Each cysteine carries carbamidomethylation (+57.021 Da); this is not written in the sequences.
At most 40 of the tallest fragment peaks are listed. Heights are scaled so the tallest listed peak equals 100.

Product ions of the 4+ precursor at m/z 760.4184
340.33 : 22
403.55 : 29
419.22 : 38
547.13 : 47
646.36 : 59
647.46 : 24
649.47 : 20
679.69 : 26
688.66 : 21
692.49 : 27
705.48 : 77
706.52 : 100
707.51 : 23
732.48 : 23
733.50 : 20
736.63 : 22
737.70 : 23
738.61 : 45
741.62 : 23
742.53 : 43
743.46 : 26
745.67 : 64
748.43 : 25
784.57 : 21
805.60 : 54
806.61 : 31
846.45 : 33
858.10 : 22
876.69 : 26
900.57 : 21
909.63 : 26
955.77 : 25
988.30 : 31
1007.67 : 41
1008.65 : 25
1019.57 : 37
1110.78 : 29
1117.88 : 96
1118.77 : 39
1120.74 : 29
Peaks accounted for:
419.22 y3+
547.13 y4+
646.36 y5+
846.45 y7+
784.57 y14++
876.69 y16++
955.77 y18++
1019.57 y19++
1117.88 y21++
340.33 b3+
649.47 b6+
706.52 b7+
805.60 b8+
736.63 b15++
858.10 b18++
647.46 y5+ iso1
707.51 b7+ iso1
806.61 b8+ iso1
Peptide: (+26.02)-TLVPVLGVPVQSAALSGVDSLYSIVQM(+15.99)PR (confidence 0.30) / (+26.02)-TLVPVLGVPVQSAALSGVDSLYSIVQMP(+15.99)R (confidence 0.10)
Neutral mass: 3037.644 Da

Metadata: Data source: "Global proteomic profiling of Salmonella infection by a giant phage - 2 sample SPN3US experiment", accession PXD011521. Proteins were digested with trypsin. What were the spectra measured on? LTQ Orbitrap Velos. Fragment masses are of low resolution, good to about 0.5 m/z.